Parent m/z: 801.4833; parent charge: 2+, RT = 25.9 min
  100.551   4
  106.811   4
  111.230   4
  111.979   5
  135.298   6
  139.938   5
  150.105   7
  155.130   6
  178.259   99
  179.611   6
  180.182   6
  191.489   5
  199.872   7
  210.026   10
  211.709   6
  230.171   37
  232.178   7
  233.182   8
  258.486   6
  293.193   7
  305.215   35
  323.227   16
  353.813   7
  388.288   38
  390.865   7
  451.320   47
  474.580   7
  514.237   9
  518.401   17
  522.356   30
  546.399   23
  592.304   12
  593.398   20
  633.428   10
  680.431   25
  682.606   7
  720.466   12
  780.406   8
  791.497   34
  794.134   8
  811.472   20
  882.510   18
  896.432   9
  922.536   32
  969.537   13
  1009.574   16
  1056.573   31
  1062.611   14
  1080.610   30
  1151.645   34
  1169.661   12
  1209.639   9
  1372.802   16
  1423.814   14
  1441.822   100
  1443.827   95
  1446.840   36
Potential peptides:
#1 K[TMTpro]LSSAMSAAK[TMTpro], fairly high, 90%
#2 [TMTpro]-KLSSAMSAAK[TMTpro], very low, 10%
These differ only in where the modification sits.
Modified residues: a TMTpro tag on K1 and a TMTpro tag on K10
Theoretical neutral mass: 1600.9468 Da
Bond coverage: 9 of 9
From protein: Malate dehydrogenase, cytoplasmic (Mdh1, P14152)
Position in protein: 239-248
Peaks accounted for under the best match:
451.320 → y1
522.356 → y2
593.398 → y3
680.431 → y4
811.472 → y5
882.510 → y6
969.537 → y7
1056.573 → y8
1169.661 → y9
546.399 → b2
633.428 → b3
720.466 → b4
791.497 → b5
922.536 → b6
1009.574 → b7
1080.610 → b8
1151.645 → b9
1062.611 → b8-H2O
518.401 → a2
305.215 → cleaved tag

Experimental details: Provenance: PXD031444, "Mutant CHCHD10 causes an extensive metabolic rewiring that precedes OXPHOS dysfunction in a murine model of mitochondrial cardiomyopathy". Source organism: Mus musculus. The sample: material: heart. Enzyme: trypsin. Fragment spectra were generated by HCD and measured on Orbitrap Fusion Lumos.